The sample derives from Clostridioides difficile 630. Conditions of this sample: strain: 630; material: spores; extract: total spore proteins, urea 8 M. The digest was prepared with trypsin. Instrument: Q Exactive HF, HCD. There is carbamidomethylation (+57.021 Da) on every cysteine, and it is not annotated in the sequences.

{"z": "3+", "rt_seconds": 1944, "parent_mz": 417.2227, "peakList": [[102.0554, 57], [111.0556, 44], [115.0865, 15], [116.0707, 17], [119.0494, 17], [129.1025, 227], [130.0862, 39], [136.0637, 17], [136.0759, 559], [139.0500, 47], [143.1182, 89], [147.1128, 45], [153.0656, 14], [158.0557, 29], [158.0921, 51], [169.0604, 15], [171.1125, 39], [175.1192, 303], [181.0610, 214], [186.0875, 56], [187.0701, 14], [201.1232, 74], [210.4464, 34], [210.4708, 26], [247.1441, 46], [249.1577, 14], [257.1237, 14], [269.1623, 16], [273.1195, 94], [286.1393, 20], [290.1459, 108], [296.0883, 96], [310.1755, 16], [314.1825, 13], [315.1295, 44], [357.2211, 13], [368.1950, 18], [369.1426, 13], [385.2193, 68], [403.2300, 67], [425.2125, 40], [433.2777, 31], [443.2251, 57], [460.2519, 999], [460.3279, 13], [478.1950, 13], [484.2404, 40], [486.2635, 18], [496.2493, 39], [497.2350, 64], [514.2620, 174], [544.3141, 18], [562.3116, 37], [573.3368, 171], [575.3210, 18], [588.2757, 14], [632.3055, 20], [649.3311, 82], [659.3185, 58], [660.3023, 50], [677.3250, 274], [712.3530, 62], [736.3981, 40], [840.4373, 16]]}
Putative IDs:
1. KANAEYIGLDR (99%)
PTMs: none | Formula: C54H88N16O18 | Theoretical neutral mass: 1248.6463 Da | Bond coverage: 8 of 10 | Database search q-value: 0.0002 | Neutral mass: 1248.646 Da
Interpreted peaks: 102.0554 imm(E), 136.0759 imm(Y), 143.1182 int(IG-CO), 158.0921 y1-NH3, 171.1125 int(IG), 175.1192 y1, 186.0875 int(AN), 257.1237 int(ANA), 273.1195 y2-NH3, 286.1393 int(GLD), 290.1459 y2, 314.1825 b3, 315.1295 int(NAE), 368.1950 b4-NH3, 385.2193 b4, 403.2300 y3, 443.2251 y4-NH3, 460.2519 y4, 478.1950 int(NAEY), 486.2635 a5, 496.2493 b5-H2O, 497.2350 b5-NH3, 514.2620 b5, 573.3368 y5, 649.3311 a6, 659.3185 b6-H2O, 660.3023 b6-NH3, 677.3250 b6, 736.3981 y6